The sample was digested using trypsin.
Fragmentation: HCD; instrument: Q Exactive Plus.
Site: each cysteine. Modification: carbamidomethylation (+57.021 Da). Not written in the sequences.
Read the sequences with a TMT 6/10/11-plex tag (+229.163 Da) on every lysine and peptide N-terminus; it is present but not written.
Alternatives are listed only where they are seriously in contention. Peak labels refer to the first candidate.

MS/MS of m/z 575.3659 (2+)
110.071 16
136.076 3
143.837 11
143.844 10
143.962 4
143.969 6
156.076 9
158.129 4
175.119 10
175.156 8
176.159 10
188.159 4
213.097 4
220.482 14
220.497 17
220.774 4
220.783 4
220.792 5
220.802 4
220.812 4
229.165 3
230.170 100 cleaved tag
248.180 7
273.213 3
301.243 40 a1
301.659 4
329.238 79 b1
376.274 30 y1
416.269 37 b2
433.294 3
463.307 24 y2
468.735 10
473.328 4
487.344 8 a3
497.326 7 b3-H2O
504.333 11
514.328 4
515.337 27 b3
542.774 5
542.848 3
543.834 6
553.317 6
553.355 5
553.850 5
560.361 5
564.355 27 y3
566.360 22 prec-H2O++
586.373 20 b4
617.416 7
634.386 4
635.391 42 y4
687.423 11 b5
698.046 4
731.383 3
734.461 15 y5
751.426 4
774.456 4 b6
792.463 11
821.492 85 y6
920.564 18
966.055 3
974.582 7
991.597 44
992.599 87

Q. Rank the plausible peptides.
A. VSVATSK
Est. probability: 99%